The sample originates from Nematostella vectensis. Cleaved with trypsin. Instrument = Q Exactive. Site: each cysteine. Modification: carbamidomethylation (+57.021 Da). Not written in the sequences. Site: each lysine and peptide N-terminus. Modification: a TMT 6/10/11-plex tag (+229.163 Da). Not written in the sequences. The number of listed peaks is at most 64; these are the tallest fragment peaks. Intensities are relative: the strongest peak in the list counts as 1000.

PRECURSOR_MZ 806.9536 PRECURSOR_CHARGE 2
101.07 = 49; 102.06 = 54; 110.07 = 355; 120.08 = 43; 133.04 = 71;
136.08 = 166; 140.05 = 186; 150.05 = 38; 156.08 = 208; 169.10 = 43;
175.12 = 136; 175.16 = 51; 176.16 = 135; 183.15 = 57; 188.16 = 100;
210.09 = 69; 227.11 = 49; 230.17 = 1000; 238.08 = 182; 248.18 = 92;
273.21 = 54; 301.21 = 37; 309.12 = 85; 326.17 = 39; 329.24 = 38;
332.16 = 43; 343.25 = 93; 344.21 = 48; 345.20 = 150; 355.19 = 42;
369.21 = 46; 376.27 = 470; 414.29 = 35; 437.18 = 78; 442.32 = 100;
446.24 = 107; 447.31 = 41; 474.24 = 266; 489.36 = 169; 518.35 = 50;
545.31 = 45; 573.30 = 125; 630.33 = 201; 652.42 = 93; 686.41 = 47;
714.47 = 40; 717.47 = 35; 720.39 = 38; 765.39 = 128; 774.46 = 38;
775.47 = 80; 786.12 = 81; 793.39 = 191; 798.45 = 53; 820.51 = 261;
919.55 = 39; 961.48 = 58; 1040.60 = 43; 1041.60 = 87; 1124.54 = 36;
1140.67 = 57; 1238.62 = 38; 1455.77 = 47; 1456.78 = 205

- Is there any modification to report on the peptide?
  Modifications to report: none.

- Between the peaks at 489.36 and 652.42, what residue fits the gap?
  gap=163.06; residue=tyrosine (Y); residue mass=163.06

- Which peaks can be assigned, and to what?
  102.06 = Imm-E | 136.08 = Imm-Y | 230.17 = cleaved tag | 332.16 = internal YPA | 345.20 = b1+ | 376.27 = y1+ | 446.24 = a2+ | 474.24 = b2+ | 489.36 = y2+ | 545.31 = a3+ | 573.30 = b3+ | 630.33 = b4+ | 652.42 = y3+ | 765.39 = a5+ | 793.39 = b5+ | 820.51 = y5+ | 961.48 = b7+ | 1040.60 = y7+ | 1124.54 = b8+

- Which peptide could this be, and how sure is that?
  - DEVGYPAYLK (prob. 0.99)

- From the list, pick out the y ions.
  y1, y2, y3, y5 and y7.

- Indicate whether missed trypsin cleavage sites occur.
  Missed sites: 0.

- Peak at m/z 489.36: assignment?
  mz=489.36; ion=y2+; description=the last 2 residues (LK), charge 1+

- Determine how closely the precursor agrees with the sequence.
  Expected m/z 806.9530; deviation +0.8 ppm.